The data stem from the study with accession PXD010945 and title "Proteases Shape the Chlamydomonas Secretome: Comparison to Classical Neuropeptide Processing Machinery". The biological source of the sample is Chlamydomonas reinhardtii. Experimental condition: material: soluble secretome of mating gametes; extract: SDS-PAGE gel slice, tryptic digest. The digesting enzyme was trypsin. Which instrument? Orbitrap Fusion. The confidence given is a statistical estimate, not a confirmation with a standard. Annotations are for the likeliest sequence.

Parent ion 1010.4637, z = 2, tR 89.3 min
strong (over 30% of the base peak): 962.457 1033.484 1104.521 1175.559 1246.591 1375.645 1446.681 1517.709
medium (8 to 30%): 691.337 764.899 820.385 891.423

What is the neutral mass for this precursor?
By the relation M = (m/z − 1.00728) × 2, M is 2018.913 Da.

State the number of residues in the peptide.
The peptide is 23 residues long.

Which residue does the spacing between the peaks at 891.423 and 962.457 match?
A gap of 71.034 fits alanine (A), residue mass 71.037.

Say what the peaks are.
| m/z | ion |
|---|---|
| 691.337 | y7 |
| 820.385 | y8 |
| 891.423 | y9 |
| 962.457 | y10 |
| 1033.484 | y11 |
| 1104.521 | y12 |
| 1175.559 | y13 |
| 1246.591 | y14 |
| 1375.645 | y15 |
| 1446.681 | y16 |
| 1517.709 | y17 |

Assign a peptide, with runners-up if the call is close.
1. GESGTAAAEAAAAAAEAGAESTR: very high

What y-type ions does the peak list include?
y7, y8, y9, y10, y11, y12, y13, y14, y15, y16 and y17.

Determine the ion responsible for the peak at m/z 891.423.
mz=891.423; ion=y9; description=the last 9 residues (AEAGAESTR), charge 1+